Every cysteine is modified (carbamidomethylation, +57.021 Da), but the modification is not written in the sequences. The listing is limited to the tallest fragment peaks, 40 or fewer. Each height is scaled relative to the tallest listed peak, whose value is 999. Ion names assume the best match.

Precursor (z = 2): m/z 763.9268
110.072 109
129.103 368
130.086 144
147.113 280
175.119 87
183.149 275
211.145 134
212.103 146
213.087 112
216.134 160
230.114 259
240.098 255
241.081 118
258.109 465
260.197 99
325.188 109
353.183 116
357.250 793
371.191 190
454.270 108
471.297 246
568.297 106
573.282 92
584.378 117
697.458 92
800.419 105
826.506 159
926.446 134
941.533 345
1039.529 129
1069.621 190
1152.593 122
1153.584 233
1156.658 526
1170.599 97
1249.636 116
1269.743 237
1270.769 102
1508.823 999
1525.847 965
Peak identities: 129.103 [y(1)-H2O], 130.086 [y(1)-NH3], 147.113 [y(1)], 183.149 [int(PI-CO)], 211.145 [int(PI)], 212.103 [int(NP)], 216.134 [int(SK)], 230.114 [a(2)], 240.098 [b(2)-H2O], 241.081 [b(2)-NH3], 258.109 [b(2)], 260.197 [y(2)], 325.188 [int(LNP)], 353.183 [b(3)-H2O], 357.250 [y(3)], 371.191 [b(3)], 454.270 [y(4)-NH3], 471.297 [y(4)], 584.378 [y(5)], 697.458 [y(6)], 826.506 [y(7)], 926.446 [b(8)-NH3], 941.533 [y(8)], 1039.529 [b(9)-NH3], 1069.621 [y(9)], 1152.593 [b(10)-H2O], 1153.584 [b(10)-NH3], 1156.658 [y(10)], 1170.599 [b(10)], 1249.636 [b(11)-H2O], 1269.743 [y(11)]
ID: QEISKDELLNPIK, 99%
Mass error: +2.5 ppm
Bond coverage: 11 of 12
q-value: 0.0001
Taxon: Verticillium dahliae

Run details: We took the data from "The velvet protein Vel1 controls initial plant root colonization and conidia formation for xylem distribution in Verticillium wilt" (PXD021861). Species of origin: Verticillium dahliae JR2. Mycelium grown 72 h in potato dextrose medium; lysate GFP-Trap pull-down, glycine elution, chloroform-methanol precipitation, RapiGest, trypsin digestion, StageTip cleanup; nanoLC on PepMap C18 50 cm column, Q Exactive HF, HCD, label-free quantification. Sample details: strain: JR2; material: mycelium; medium: potato dextrose medium; time: 72 h growth; extract: GFP-Trap affinity pull-down. Peptides were produced with trypsin as the protease. Recorded on Q Exactive HF. The software merged each recognised isotope cluster into one peak at charge 1.